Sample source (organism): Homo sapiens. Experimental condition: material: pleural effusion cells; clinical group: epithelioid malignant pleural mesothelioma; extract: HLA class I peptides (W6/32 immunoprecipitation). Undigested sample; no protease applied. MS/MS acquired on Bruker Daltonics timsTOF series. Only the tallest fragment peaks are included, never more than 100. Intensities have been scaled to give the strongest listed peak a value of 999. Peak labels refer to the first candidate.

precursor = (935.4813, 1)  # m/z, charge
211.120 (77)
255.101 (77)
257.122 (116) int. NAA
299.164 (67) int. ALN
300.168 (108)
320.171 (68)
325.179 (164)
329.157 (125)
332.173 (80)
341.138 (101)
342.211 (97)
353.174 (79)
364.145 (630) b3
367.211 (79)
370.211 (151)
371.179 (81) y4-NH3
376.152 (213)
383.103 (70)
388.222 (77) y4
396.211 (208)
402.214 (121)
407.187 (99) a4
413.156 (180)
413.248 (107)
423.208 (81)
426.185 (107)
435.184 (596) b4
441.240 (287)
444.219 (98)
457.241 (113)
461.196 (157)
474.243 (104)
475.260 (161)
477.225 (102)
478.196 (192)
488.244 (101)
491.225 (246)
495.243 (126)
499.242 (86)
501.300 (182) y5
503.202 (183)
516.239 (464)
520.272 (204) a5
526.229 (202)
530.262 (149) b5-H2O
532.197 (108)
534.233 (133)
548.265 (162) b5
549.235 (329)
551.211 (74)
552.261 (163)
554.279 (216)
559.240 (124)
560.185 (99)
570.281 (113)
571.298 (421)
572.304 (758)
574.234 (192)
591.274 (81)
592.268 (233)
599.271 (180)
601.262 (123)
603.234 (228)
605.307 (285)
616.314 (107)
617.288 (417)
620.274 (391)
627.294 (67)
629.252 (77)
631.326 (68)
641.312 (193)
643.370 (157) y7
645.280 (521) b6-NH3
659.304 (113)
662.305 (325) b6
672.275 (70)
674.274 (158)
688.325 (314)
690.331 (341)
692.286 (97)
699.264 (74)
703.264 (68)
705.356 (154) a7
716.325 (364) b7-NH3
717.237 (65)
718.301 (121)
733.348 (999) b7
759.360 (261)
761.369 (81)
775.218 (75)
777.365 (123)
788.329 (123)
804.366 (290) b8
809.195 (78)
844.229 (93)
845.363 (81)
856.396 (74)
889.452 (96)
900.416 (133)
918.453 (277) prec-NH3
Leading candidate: YEAALNAAL [0.99]
PTMs: none | Molecular formula: C42H66N10O14 | Calculated monoisotopic mass: 934.4760 Da | Bond coverage: 7 of 8 | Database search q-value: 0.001 | Precursor neutral mass: 934.474 Da | Order not fixed by the main ion series: Y1-E2